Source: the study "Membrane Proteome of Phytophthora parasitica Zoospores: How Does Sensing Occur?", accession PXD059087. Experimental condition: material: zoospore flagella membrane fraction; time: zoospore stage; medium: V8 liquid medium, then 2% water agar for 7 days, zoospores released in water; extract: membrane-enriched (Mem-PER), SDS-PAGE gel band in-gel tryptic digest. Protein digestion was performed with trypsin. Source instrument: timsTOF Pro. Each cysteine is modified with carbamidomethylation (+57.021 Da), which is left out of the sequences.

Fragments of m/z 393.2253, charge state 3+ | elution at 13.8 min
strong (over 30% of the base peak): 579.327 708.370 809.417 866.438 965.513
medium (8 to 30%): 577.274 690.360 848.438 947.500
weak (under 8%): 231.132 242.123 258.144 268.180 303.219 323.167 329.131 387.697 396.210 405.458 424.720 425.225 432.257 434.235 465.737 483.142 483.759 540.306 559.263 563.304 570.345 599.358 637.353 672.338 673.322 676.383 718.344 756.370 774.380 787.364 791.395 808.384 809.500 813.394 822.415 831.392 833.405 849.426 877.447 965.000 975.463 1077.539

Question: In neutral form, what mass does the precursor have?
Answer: Neutral mass: 1176.654 Da; formula: (m/z − 1.00728) × 3.

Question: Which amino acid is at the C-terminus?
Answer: That is arginine (R).

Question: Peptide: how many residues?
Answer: It contains 10 residues.

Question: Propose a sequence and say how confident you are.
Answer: VIVGTEFEKR (high, 99%)

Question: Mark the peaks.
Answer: internal EK 258.144; y2 303.219; y6-H2O++ 396.210; y7-H2O++ 424.720; y3 432.257; y4 579.327; y5-H2O 690.360; y5 708.370; y6 809.417; y7-H2O 848.438; y7 866.438; y8-H2O 947.500; y8 965.513

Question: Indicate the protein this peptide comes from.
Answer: Protein disulfide-isomerase (L914_20167, W2MA48), residues 380 to 389 (other genes whose proteins hold it: 3).

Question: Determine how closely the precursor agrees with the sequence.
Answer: Expected m/z 393.2240; deviation +3.2 ppm.